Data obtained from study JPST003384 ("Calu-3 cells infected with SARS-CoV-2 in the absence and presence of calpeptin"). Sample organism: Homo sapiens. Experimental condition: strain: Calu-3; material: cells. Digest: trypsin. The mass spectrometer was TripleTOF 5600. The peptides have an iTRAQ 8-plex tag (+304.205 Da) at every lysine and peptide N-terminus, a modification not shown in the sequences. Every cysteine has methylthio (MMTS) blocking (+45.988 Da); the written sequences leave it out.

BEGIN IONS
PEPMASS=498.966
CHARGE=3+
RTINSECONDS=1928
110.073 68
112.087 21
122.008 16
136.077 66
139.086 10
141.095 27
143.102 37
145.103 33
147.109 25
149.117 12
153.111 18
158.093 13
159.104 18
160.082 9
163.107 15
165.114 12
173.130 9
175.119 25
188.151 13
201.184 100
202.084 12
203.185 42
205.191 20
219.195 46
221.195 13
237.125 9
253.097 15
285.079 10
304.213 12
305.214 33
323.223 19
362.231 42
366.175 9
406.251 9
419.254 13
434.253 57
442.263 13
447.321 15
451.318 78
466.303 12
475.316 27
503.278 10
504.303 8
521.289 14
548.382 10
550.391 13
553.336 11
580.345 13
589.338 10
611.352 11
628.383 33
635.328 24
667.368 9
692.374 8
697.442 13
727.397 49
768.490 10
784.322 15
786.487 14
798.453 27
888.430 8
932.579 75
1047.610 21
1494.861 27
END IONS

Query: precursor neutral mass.
The calculation (m/z − 1.00728) × 3 returns 1493.876 Da.

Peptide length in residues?
Length: 8 residues.

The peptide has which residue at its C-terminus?
Lysine (K)

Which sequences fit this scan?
{"GIHDAFVK": 0.99}

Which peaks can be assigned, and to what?
m/z 110.073: imm. H
m/z 305.214: tag ion
m/z 362.231: b1
m/z 366.175: int. IHD
m/z 442.263: y5^2
m/z 447.321: a2
m/z 451.318: y1
m/z 475.316: b2
m/z 550.391: y2
m/z 697.442: y3
m/z 727.397: b4
m/z 768.490: y4
m/z 798.453: b5